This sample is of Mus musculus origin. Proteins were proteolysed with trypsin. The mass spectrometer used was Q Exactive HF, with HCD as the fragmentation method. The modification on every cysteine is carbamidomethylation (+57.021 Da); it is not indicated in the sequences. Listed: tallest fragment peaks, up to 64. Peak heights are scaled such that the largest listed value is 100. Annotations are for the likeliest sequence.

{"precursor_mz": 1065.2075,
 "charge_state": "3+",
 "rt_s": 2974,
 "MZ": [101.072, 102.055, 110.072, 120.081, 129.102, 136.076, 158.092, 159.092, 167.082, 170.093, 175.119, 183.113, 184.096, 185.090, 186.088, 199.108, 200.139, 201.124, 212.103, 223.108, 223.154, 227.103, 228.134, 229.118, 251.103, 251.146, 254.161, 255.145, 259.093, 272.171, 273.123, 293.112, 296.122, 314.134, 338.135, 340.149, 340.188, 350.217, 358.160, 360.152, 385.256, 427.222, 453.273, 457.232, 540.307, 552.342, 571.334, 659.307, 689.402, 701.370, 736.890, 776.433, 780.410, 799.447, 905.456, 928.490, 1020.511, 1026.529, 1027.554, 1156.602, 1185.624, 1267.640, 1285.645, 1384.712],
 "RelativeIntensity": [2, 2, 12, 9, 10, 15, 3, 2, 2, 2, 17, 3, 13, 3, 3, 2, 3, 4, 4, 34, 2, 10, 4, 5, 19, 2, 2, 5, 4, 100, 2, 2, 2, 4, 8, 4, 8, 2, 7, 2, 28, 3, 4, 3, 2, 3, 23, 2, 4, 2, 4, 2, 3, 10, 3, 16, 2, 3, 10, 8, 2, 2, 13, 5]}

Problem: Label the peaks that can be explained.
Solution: immonium E at 102.055, immonium H at 110.072, immonium Y at 136.076, y1-NH3 at 158.092, immonium W at 159.092, internal SP-H2O at 167.082, y1 at 175.119, internal SP at 185.090, internal NA at 186.088, internal PE-CO at 199.108, internal LD-CO at 201.124, a2 at 223.108, internal PE at 227.103, internal LD at 229.118, b2 at 251.103, y2-H2O at 254.161, y2-NH3 at 255.145, internal EE at 259.093, y2 at 272.171, internal SPE-H2O at 296.122, internal SPE at 314.134, b3 at 338.135, internal EK(+100.02)-H2O at 340.149, internal PEL at 340.188, internal IVH at 350.217, internal EK(+100.02) at 358.160, internal SSNA at 360.152, y3 at 385.256, internal SPEL at 427.222, internal PELI at 453.273, internal VEK(+100.02) at 457.232, internal PELIV at 552.342, y4 at 571.334, b6-H2O at 659.307, internal PELIVH at 689.402, y5 at 799.447, b17^2 at 905.456, y6 at 928.490, b9 at 1026.529, y7 at 1027.554, y8 at 1156.602, y9-H2O at 1267.640, y9 at 1285.645, y10 at 1384.712

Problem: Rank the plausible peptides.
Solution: SYSPELIVHPVLDSSNAVEEVEK(+100.02)WLPR (99%)

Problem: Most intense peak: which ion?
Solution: The signal at m/z 272.171 corresponds to y2, namely the last 2 residues (PR), charge 1+.